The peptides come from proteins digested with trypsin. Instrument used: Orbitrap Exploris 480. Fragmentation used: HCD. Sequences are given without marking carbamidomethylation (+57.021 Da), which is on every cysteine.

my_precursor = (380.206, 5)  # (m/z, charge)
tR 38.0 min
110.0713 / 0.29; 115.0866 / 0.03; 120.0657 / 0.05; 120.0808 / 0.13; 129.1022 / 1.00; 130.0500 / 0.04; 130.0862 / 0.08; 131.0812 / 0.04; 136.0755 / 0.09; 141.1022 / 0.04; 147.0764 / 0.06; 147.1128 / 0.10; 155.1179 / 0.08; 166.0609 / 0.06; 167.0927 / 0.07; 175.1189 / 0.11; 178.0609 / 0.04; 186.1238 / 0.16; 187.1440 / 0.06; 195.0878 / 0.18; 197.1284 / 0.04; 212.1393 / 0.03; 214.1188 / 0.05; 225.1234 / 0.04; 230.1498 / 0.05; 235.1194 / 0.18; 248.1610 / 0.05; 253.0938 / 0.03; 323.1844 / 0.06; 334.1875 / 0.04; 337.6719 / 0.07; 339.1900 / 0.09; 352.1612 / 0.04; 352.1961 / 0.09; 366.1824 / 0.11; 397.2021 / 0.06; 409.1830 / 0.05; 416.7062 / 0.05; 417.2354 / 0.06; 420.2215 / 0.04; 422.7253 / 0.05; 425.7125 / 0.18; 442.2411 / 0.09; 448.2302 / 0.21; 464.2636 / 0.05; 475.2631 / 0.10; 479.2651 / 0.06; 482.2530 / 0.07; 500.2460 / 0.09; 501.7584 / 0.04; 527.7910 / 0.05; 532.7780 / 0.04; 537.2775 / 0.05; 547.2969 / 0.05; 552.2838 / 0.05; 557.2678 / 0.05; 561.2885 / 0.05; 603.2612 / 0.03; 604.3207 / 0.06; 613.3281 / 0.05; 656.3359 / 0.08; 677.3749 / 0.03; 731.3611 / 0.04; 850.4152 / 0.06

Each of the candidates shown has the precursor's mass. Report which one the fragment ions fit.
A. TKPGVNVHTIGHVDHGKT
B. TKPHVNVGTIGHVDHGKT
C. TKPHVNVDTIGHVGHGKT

B (TKPHVNVGTIGHVDHGKT).

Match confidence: 0.99
Ion assignments: 110.0713 (Imm-H); 120.0657 (y1); 212.1393 (b2-H2O); 230.1498 (b2); 248.1610 (y2); 323.1844 (int. HGK); 334.1875 (int. PHV); 339.1900 (b6²⁺); 352.1612 (int. HVD); 397.2021 (y7²⁺); 409.1830 (int. GHVD); 416.7062 (y8-H2O²⁺); 417.2354 (b8²⁺); 425.7125 (y8²⁺); 442.2411 (y4); 448.2302 (int. PHVN); 464.2636 (b4); 482.2530 (y9²⁺); 532.7780 (y10²⁺); 547.2969 (int. PHVNV); 552.2838 (y11-H2O²⁺); 557.2678 (y5); 561.2885 (y11²⁺); 604.3207 (int. PHVNVG); 656.3359 (y6); 677.3749 (b6); 850.4152 (y8)